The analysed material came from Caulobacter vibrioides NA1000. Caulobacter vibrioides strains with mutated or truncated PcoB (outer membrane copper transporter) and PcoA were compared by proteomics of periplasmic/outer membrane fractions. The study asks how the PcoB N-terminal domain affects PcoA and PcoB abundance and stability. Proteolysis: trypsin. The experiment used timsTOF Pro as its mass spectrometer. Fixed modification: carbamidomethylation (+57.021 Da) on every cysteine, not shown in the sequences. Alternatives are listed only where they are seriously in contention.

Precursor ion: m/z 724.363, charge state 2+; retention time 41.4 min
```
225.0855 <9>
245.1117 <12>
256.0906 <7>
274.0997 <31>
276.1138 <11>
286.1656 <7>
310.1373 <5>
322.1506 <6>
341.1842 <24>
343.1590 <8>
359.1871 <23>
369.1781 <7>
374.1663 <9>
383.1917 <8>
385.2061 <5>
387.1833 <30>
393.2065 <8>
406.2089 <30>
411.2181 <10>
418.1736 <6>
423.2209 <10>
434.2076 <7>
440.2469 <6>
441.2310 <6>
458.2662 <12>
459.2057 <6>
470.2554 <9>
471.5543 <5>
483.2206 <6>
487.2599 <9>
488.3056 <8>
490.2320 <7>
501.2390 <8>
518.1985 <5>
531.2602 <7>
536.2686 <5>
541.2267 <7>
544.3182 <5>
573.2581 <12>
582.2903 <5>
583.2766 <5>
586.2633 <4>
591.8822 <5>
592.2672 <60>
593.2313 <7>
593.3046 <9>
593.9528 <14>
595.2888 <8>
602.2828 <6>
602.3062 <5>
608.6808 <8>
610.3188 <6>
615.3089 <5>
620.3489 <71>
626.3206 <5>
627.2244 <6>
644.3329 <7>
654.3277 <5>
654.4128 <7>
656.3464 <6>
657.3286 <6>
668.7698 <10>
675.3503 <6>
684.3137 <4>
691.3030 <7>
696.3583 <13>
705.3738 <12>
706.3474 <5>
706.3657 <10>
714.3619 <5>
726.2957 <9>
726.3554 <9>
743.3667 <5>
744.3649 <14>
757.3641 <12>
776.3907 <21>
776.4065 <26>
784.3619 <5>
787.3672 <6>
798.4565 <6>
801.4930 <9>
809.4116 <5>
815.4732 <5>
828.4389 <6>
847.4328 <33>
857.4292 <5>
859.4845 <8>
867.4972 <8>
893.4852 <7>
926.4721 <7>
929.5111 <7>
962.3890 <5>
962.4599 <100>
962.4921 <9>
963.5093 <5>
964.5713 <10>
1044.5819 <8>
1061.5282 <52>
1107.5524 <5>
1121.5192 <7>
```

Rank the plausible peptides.
GDTLVDAAIGQ[Deamidated]MGAK (90%)

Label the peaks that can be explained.
256.0906 is b3-H2O; 274.0997 is b3; 359.1871 is a4; 369.1781 is b4-H2O; 387.1833 is b4; 406.2089 is y4; 531.2602 is y11²⁺; 583.2766 is b6-H2O; 592.2672 is y6; 705.3738 is y7; 743.3667 is b8; 776.3907 is y8; 847.4328 is y9; 962.4599 is y10; 1061.5282 is y11